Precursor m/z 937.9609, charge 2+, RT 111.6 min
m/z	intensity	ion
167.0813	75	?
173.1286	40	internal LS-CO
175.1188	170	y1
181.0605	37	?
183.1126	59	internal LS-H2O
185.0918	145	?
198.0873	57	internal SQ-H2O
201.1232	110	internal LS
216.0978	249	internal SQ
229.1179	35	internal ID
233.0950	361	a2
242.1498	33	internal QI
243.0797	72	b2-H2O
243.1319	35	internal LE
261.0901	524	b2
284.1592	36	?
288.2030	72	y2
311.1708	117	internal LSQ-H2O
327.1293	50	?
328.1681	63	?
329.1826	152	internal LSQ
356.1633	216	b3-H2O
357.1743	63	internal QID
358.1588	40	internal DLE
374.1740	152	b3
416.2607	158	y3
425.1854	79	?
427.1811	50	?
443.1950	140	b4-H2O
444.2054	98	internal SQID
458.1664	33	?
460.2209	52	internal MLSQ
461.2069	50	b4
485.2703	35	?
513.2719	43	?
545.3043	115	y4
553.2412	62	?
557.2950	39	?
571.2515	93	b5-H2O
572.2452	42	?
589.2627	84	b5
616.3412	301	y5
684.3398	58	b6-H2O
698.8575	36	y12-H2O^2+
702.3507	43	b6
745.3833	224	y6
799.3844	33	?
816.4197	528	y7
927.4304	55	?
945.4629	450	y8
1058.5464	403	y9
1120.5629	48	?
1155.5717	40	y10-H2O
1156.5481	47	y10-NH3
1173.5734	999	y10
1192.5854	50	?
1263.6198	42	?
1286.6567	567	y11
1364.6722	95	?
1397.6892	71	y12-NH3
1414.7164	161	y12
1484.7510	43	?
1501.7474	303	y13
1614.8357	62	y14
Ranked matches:
1. EMLSQIDLEAEAEQLR: near certain, 99%
Modified residues: none | Monoisotopic mass: 1873.9091 Da | Mass error: -1.0 ppm | Backbone bonds with an ion: 14 of 15 | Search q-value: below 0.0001 | Protein: DNA-directed RNA polymerase subunit beta' (rpoC, Q5LMQ6) | Residues: 190-205 | Organism: Ruegeria pomeroyi

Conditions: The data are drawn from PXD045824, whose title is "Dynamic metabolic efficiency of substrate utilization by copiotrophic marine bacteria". Species in the dataset: Alteromonas macleodii and Ruegeria pomeroyi DSS-3. Proteins were digested with trypsin. The instrument used was Orbitrap Fusion.